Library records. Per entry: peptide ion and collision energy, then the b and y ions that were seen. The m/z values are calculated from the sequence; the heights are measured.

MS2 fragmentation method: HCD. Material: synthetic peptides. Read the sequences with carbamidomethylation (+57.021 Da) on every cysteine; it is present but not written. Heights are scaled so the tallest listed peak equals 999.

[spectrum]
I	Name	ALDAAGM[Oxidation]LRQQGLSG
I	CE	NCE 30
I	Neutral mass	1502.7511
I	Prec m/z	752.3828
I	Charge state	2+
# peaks
1) 1341.694,40 = b13
2) 1319.637,210 = y13
3) 1228.610,150 = b12
4) 1204.610,180 = y12
5) 1171.589,170 = b11
6) 1133.573,500 = y11
7) 1062.536,609 = y10
8) 1043.530,140 = b10
9) 1005.515,100 = y9
10) 915.472,140 = b9
11) 858.479,220 = y8
12) 759.371,30 = b8
13) 745.395,300 = y7
14) 714.867,30 = b14++
15) 671.351,70 = b13++
16) 660.322,60 = y13++
17) 646.286,110 = b7
18) 614.809,250 = b12++
19) 589.294,40 = y6
20) 586.298,50 = b11++
21) 499.251,60 = b6
22) 461.235,60 = y5
23) 458.239,20 = b9++
24) 442.230,140 = b5
25) 371.193,380 = b4
26) 333.177,30 = y4
27) 300.155,999 = b3
28) 276.155,40 = y3
29) 185.128,360 = b2
30) 163.071,260 = y2

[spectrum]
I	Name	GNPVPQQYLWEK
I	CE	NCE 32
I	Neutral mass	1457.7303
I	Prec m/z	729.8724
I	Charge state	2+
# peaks
1) 1287.673,40 = y10
2) 1190.620,30 = y9
3) 1091.552,999 = y8
4) 994.499,40 = y7
5) 866.441,100 = y6
6) 738.382,100 = y5
7) 644.340,20 = y10++
8) 595.814,10 = y9++
9) 575.319,90 = y4
10) 546.280,480 = y8++
11) 462.235,110 = y3
12) 368.193,110 = b4
13) 276.155,50 = y2
14) 269.124,589 = b3
15) 172.072,220 = b2
16) 147.113,40 = y1

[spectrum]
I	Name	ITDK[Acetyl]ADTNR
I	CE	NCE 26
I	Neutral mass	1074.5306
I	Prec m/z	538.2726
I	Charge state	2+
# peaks
1) 962.454,430 = y8
2) 861.406,999 = y7
3) 746.379,280 = y6
4) 686.336,40 = b6
5) 576.274,809 = y5
6) 571.309,80 = b5
7) 505.237,450 = y4
8) 500.271,150 = b4
9) 481.731,729 = y8++
10) 431.207,400 = y7++
11) 390.210,210 = y3
12) 373.693,140 = y6++
13) 330.166,60 = b3
14) 289.162,50 = y2
15) 215.139,539 = b2
16) 175.119,50 = y1

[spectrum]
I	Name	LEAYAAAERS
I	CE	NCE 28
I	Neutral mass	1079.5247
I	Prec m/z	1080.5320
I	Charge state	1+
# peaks
1) 975.489,440 = b9
2) 838.405,999 = y8
3) 819.388,80 = b8
4) 767.368,60 = y7
5) 690.346,100 = b7
6) 619.309,200 = b6
7) 604.305,60 = y6
8) 548.271,100 = b5
9) 533.268,50 = y5
10) 477.234,50 = b4
11) 462.231,50 = y4
12) 391.194,40 = y3
13) 314.171,120 = b3
14) 262.151,320 = y2
15) 243.134,30 = b2

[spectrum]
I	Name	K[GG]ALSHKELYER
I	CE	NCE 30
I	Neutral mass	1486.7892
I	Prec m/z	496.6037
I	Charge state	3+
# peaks
1) 974.505,50 = y7
2) 837.446,220 = y6
3) 709.352,809 = y5
4) 657.346,40 = b10++
5) 651.357,60 = b5
6) 623.333,999 = y10++
7) 587.814,929 = y9++
8) 580.309,490 = y4
9) 531.272,480 = y8++
10) 511.293,40 = b8++
11) 487.756,300 = y7++
12) 467.225,210 = y3
13) 454.751,160 = b7++
14) 419.227,350 = y6++
15) 390.230,200 = b6++
16) 304.162,50 = y2
17) 175.119,210 = y1

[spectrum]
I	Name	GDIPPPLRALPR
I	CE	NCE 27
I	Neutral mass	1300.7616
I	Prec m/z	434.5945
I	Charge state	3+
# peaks
1) 565.364,40 = y10++
2) 508.822,999 = y9++
3) 460.295,250 = y8++
4) 411.769,40 = y7++
5) 286.140,10 = b3
6) 173.056,10 = b2

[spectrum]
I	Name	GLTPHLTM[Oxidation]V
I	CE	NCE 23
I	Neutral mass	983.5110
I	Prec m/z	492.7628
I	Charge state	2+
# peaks
1) 867.439,330 = b8
2) 814.413,959 = y7
3) 720.404,140 = b7
4) 713.365,999 = y6
5) 619.356,50 = b6
6) 616.312,200 = y5
7) 506.272,20 = b5
8) 479.253,30 = y4
9) 464.252,20 = y8++
10) 434.223,230 = b8++
11) 407.710,360 = y7++
12) 366.169,80 = y3
13) 360.706,10 = b7++
14) 357.186,20 = y6++
15) 272.160,410 = b3
16) 265.122,220 = y2
17) 171.113,549 = b2
18) 118.086,150 = y1

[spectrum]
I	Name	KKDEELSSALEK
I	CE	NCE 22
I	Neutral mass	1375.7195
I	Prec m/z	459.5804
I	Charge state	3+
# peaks
1) 830.425,20 = b7
2) 747.425,130 = y7
3) 743.393,90 = b6
4) 634.341,999 = y6
5) 630.309,170 = b5
6) 624.820,80 = y11++
7) 615.814,70 = b11++
8) 551.293,40 = b10++
9) 547.309,470 = y5
10) 501.267,30 = b4
11) 494.751,50 = b9++
12) 415.716,170 = b7++
13) 389.239,110 = y3
14) 374.216,130 = y7++
15) 372.200,579 = b6++
16) 317.674,200 = y6++
17) 315.658,130 = b5++
18) 276.155,60 = y2
19) 274.158,70 = y5++
20) 147.113,80 = y1
21) 129.102,60 = b2++

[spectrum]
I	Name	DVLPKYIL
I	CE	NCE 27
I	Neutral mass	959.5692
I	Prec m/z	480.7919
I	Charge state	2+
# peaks
1) 829.482,160 = b7
2) 746.481,440 = y6
3) 716.398,190 = b6
4) 633.397,999 = y5
5) 553.334,20 = b5
6) 536.344,60 = y4
7) 408.249,20 = y3
8) 373.744,190 = y6++
9) 328.187,140 = b3
10) 317.202,70 = y5++
11) 245.186,20 = y2
12) 215.103,789 = b2
13) 132.102,240 = y1